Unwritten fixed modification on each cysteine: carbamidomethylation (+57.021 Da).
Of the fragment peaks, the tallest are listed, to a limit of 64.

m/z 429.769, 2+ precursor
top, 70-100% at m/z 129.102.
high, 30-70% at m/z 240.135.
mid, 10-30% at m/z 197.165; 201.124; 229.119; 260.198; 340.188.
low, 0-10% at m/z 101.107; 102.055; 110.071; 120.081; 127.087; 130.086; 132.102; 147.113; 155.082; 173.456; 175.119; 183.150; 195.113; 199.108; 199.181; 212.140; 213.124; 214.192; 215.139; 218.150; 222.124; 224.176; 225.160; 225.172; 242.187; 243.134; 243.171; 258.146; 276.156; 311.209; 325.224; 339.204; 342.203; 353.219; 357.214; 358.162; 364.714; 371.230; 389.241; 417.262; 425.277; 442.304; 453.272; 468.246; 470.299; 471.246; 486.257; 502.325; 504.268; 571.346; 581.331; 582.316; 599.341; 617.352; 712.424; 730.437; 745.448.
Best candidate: KLDIEKI (near certain)
Molecular formula: C39H71N9O12 | Theoretical neutral mass: 857.5222 Da | Intensity explained: 34% | Bonds covered: 6 of 6 | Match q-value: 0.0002 | Protein match: UTP--glucose-1-phosphate uridylyltransferase (galU, D5REW6) | Species: Fusobacterium nucleatum | Neutral mass: 857.523 Da | Residues the ladder does not order: none
Fragment ions:
- 101.107: a1
- 102.055: immonium E
- 132.102: y1
- 214.192: a2
- 224.176: b2-H2O
- 225.160: b2-NH3
- 242.187: b2
- 243.171: y2-NH3
- 260.198: y2
- 339.204: b3-H2O
- 340.188: b3-NH3
- 342.203: int. LDI
- 357.214: b3
- 358.162: int. DIE
- 371.230: y3-H2O
- 389.241: y3
- 442.304: a4
- 453.272: b4-NH3
- 470.299: b4
- 471.246: int. LDIE
- 486.257: int. DIEK
- 502.325: y4
- 571.346: a5
- 581.331: b5-H2O
- 582.316: b5-NH3
- 599.341: b5
- 617.352: y5
- 712.424: y6-H2O
- 730.437: y6

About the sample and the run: Taxonomy: Fusobacterium nucleatum subsp. nucleatum ATCC 23726. Proteolysis was carried out with trypsin. The measurements used Orbitrap Fusion as the mass spectrometer and HCD for fragmentation.